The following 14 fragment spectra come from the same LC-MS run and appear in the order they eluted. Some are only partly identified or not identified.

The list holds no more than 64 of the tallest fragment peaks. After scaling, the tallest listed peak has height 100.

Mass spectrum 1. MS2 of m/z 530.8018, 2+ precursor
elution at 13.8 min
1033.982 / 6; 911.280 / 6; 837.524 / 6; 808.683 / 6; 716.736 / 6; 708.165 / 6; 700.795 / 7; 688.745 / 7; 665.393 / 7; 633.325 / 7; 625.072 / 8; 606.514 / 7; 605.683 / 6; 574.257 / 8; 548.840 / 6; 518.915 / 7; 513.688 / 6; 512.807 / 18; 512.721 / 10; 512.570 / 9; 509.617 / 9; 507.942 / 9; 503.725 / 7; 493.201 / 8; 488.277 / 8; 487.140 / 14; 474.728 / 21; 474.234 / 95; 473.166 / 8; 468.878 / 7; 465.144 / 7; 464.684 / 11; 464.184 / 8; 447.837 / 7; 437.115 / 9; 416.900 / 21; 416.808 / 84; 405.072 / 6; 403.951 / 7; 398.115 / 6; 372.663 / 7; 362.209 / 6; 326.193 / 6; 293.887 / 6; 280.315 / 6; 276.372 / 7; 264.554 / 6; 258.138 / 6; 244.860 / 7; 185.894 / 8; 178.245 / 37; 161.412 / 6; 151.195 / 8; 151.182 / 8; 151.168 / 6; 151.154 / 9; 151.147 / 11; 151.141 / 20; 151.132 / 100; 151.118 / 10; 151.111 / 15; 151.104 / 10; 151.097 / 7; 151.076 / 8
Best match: no peptide assigned
Measured neutral mass: 1059.589 Da

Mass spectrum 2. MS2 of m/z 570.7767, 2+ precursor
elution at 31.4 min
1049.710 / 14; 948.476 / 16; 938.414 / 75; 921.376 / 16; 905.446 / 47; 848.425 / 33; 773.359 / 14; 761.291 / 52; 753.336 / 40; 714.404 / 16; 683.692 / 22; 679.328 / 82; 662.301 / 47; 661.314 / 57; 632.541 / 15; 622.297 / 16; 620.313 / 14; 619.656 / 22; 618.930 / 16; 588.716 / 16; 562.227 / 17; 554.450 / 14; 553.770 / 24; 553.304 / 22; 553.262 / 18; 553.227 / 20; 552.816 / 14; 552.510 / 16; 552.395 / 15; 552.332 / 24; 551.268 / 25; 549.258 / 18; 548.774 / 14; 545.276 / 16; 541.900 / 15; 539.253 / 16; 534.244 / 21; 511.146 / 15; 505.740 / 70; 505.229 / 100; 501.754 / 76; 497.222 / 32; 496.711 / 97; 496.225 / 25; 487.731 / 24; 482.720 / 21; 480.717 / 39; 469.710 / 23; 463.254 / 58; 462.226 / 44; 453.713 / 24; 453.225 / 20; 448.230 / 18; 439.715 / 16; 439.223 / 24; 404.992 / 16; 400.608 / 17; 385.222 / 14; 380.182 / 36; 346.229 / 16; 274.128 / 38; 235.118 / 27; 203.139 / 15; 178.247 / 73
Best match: no confident match
Measured neutral mass: 1139.539 Da

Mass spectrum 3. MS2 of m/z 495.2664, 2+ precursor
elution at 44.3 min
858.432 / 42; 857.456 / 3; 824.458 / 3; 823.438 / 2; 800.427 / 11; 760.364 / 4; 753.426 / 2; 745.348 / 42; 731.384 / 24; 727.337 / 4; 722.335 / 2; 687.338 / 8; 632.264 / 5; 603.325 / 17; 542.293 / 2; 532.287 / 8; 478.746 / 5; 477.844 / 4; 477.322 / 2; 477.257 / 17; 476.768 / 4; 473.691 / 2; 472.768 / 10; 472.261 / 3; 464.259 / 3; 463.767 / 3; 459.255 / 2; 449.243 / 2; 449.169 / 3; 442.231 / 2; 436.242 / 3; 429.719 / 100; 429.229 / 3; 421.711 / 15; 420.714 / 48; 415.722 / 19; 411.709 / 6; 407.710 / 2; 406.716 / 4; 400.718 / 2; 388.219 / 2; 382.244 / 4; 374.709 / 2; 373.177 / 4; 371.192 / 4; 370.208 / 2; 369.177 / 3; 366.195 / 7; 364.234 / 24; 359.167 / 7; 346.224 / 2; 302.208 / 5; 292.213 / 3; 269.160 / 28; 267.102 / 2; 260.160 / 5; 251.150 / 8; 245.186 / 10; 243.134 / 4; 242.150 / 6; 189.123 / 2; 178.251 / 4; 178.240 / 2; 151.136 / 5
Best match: SRDEGSLLL
Estimated probability: 75%
Measured neutral mass: 988.518 Da
Peak assignments:
m/z 245.186: y2
m/z 359.167: b3
m/z 632.264: b6
m/z 745.348: b7
m/z 373.177: b7++
m/z 858.432: b8
m/z 429.719: b8++
m/z 727.337: b7-H2O
m/z 420.714: b8-H2O++
Likely co-fragmented peptide: FRDIAQQL (2+, m/z 495.77): y2 260.160, y3 388.219, y4 459.255, b4 532.287, b5 603.325, b6 731.384

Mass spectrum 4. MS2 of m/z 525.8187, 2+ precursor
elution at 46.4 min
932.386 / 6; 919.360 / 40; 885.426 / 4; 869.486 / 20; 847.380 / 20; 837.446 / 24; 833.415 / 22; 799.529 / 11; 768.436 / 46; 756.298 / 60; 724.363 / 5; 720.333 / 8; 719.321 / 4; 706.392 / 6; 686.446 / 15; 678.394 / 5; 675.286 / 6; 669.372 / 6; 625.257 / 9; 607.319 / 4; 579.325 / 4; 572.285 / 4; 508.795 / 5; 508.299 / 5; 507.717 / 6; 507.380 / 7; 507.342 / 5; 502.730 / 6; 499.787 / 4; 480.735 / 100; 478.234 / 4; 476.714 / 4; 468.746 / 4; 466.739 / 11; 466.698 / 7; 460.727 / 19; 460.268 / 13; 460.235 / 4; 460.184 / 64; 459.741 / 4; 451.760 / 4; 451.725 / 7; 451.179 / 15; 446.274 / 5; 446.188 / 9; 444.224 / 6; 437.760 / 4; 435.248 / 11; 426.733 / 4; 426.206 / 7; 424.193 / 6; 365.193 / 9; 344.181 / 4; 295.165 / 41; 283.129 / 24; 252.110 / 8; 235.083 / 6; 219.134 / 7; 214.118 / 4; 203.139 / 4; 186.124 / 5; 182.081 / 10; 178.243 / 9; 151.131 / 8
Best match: NHILEKLAL
Estimated probability: 90%
Formula: C48H83N13O13 | Measured neutral mass: 1049.623 Da
Peak assignments:
m/z 203.139: y2
m/z 686.446: y6
m/z 799.529: y7
m/z 252.110: b2
m/z 365.193: b3
m/z 607.319: b5
m/z 460.268: b8++
m/z 235.083: b2-NH3
m/z 451.760: b8-NH3++
m/z 579.325: a5
Likely co-fragmented peptide: NVIRDAVTY (2+, m/z 525.78): y1 182.081, b2 214.118, y2 283.129, b6 669.372, y6 724.363, b7 768.436, y7 837.446, b8 869.486

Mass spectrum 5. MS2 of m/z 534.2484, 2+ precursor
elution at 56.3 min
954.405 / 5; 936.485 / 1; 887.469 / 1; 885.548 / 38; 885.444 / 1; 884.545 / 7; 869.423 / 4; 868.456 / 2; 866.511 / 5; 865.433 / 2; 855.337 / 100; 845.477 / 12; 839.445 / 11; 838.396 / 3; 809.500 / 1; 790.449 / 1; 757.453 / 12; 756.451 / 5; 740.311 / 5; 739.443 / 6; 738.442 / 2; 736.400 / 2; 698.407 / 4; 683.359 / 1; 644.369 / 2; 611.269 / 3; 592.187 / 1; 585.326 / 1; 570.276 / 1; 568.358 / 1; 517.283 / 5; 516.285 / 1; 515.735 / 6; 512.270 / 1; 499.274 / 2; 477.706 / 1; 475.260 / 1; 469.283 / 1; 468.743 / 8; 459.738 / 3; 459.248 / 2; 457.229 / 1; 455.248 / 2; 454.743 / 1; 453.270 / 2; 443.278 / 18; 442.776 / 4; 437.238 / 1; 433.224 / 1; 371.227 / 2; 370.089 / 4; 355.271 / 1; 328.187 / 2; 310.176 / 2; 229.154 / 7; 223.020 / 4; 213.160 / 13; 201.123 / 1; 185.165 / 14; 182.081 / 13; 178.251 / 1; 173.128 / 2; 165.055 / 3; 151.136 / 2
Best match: LVDESDLYN
Estimated probability: 80%
Measured neutral mass: 1066.482 Da
Peak assignments:
m/z 611.269: y5
m/z 740.311: y6
m/z 855.337: y7
m/z 954.405: y8
m/z 213.160: b2
m/z 328.187: b3
m/z 457.229: b4
m/z 310.176: b3-H2O
m/z 185.165: a2

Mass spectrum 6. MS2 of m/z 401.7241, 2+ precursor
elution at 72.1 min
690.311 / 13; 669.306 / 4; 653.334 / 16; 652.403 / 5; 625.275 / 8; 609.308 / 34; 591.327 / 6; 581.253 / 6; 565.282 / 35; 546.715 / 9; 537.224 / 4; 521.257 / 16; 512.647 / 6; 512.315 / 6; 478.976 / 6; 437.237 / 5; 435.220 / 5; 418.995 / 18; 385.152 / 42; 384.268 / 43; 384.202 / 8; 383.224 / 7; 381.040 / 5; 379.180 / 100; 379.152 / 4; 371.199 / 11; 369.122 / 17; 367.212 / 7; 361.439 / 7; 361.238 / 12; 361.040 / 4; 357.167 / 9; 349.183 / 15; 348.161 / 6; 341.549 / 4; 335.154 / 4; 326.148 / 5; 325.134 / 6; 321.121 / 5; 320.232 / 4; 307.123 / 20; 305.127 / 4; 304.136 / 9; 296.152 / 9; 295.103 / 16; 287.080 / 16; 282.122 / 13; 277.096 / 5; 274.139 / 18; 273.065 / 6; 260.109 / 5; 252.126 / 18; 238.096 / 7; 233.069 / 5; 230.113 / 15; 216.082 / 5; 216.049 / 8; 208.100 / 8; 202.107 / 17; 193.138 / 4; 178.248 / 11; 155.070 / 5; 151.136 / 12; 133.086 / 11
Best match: no reliable match
Measured neutral mass: 801.434 Da

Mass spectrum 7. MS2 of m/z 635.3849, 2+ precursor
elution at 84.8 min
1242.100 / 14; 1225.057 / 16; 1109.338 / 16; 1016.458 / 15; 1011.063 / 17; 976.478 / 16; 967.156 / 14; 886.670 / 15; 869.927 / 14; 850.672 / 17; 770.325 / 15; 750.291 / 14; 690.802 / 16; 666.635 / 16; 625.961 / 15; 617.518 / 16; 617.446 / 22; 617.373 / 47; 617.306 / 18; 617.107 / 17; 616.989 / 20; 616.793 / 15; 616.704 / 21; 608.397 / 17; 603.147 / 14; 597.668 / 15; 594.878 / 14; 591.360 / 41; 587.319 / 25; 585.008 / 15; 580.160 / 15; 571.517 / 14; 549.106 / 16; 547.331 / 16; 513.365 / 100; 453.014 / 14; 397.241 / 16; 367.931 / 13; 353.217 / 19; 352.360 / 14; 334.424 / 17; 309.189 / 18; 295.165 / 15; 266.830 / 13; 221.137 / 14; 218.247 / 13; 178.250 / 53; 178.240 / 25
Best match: unassigned
Measured neutral mass: 1268.755 Da

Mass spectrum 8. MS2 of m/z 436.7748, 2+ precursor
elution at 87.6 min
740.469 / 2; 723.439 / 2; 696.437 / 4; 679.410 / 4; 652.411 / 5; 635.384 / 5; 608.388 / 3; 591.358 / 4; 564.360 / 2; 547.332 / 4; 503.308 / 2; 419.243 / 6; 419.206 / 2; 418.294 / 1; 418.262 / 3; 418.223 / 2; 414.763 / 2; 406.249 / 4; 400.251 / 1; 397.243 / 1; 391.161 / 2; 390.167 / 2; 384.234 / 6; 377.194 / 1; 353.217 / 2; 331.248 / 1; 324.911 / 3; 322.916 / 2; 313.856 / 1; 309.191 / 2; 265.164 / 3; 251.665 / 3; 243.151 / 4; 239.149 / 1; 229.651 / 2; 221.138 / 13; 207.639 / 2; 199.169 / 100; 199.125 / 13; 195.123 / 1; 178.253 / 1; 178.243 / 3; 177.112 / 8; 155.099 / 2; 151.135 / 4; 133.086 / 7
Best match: unassigned
Measured neutral mass: 871.535 Da

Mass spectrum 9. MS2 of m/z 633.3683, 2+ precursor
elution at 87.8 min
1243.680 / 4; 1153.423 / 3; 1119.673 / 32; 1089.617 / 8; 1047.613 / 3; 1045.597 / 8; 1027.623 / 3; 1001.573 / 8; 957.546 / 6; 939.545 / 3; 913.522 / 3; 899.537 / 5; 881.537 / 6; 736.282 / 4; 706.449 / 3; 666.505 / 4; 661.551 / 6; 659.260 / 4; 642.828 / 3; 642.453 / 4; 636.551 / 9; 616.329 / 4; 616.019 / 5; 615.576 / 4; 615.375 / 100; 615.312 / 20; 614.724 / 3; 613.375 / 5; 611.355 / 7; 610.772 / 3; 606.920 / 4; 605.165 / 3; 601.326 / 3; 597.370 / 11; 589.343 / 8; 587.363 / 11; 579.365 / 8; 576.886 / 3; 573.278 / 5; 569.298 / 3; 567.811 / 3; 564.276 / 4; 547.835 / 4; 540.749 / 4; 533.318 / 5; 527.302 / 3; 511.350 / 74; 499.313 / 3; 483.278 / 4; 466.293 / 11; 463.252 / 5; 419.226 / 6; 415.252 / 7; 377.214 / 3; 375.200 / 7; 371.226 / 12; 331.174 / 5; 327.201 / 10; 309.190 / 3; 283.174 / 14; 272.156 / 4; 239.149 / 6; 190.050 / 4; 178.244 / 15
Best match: no confident match
Measured neutral mass: 1264.722 Da

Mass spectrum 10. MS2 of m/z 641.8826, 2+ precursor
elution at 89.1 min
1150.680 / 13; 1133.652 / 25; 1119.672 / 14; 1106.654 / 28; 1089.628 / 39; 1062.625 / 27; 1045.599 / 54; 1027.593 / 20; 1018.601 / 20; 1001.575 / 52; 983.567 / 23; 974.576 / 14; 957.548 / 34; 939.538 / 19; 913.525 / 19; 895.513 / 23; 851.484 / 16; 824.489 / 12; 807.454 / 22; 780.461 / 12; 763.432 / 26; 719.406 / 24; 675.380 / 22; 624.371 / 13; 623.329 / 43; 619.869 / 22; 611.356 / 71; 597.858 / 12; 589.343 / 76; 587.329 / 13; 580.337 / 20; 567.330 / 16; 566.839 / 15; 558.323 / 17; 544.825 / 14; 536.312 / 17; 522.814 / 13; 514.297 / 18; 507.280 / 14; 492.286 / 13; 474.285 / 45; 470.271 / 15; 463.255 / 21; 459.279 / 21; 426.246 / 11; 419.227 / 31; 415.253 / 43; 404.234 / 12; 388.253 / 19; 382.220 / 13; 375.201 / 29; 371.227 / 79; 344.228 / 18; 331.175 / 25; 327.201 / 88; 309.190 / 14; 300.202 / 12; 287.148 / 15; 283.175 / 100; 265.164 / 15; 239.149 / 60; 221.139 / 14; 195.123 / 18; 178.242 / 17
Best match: no confident match
Measured neutral mass: 1281.751 Da

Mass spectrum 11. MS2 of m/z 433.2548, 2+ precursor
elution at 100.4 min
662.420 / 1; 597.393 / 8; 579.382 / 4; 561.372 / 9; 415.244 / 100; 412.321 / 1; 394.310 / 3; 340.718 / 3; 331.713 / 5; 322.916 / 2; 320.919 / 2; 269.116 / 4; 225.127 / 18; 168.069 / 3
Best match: unknown
Measured neutral mass: 864.495 Da

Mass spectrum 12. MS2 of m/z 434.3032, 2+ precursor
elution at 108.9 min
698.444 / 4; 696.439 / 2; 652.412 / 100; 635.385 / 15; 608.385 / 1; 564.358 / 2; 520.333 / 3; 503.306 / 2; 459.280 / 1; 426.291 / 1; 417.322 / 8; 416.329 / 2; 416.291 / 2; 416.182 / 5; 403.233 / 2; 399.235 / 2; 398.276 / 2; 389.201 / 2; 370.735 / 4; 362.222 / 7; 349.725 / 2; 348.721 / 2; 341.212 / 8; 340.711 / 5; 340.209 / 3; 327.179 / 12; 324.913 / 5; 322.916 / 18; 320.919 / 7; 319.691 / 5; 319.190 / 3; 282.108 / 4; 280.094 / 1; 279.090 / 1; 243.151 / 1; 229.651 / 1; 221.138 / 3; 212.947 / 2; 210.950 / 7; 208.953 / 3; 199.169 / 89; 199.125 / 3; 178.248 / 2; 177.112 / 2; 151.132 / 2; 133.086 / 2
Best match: unknown
Measured neutral mass: 866.592 Da

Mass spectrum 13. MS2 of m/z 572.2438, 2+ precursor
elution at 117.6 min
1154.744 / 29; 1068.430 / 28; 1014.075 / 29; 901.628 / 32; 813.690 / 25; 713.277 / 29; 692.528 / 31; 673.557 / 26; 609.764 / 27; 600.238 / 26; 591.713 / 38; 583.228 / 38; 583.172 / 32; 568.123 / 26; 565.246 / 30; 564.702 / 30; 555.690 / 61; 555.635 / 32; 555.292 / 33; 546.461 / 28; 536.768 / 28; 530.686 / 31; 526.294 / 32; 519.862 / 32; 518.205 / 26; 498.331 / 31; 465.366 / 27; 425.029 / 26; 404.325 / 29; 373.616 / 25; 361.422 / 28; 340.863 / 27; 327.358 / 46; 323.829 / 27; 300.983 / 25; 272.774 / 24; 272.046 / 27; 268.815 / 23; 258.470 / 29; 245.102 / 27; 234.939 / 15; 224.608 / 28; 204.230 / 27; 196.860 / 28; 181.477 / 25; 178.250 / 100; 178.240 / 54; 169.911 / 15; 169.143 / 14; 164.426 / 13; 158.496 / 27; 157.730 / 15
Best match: no peptide assigned
Measured neutral mass: 1142.473 Da

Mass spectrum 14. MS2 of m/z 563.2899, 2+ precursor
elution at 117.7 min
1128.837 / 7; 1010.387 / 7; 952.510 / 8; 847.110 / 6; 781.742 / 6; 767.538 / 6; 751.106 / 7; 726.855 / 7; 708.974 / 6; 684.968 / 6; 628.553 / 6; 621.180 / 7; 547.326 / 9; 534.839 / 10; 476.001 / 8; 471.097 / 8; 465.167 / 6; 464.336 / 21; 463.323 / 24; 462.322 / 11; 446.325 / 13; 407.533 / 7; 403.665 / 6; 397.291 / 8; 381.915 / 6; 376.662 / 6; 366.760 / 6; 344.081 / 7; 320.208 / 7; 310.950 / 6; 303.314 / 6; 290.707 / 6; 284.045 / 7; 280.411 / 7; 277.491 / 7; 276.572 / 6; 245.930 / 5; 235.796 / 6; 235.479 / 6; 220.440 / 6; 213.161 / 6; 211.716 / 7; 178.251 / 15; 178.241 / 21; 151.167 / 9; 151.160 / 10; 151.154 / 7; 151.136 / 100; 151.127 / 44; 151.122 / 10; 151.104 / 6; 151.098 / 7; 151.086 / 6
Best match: unknown
Measured neutral mass: 1124.565 Da

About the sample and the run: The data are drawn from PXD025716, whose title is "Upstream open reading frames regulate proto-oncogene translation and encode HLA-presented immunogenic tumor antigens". The origin of the sample is Homo sapiens. Sample details: material: CD34-enriched hematopoietic progenitor cells from mobilized blood; clinical group: benign (no hematological malignancy); extract: HLA class I peptides (W6/32 immunoaffinity); method: nano-LC-MS/MS, Orbitrap Fusion Lumos, CID, positive. Digestion enzyme: none used. Ions fragmented via CID.